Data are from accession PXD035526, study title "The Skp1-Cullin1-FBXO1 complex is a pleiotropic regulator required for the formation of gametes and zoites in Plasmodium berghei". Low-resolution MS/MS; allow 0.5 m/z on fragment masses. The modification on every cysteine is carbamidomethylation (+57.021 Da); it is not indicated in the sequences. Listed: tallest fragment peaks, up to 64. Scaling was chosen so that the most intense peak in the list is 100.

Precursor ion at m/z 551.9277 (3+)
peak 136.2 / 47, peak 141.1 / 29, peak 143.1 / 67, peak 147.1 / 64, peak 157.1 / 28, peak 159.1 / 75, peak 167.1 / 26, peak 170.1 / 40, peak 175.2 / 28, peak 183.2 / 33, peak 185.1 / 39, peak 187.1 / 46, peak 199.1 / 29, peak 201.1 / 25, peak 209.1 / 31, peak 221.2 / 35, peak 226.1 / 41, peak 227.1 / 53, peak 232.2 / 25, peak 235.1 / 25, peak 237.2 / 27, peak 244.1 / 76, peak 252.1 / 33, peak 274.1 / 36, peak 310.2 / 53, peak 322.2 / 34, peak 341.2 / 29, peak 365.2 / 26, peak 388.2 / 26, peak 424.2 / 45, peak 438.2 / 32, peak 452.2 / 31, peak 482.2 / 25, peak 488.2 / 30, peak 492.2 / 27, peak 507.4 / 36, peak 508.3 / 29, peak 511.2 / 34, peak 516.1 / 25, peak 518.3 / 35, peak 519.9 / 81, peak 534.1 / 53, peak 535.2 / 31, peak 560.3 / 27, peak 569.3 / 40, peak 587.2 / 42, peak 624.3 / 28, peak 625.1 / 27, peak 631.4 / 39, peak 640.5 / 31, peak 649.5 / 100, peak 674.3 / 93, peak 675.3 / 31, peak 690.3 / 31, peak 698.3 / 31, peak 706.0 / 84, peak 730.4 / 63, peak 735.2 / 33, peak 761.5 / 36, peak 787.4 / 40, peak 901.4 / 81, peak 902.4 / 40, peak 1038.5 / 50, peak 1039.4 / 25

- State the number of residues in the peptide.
  13 residues.

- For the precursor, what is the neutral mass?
  That works out to 1652.761 Da: (m/z − 1.00728) × 3.

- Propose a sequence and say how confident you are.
  DQLCVHNISYNYK
Conf.: secure
Other possibilities: none in contention

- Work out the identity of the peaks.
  {"y1": 147.1, "y2": 310.2, "y3": 424.2, "y4": 587.2, "y5": 674.3, "y6": 787.4, "y7": 901.4, "y8": 1038.5, "y8++": 519.9, "y9++": 569.3, "y10++": 649.5, "y11++": 706.0, "b2": 244.1, "b9++": 534.1, "y9-H2O++": 560.3, "b8-NH3++ or b8-H2O++": 482.2, "y5 isotope": 675.3, "y7 isotope": 902.4, "y8 isotope": 1039.4}

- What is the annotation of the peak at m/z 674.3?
  The ion at m/z 674.3 is y5, corresponding to the last 5 residues (SYNYK), charge 1+.

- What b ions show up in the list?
  b2 and b9.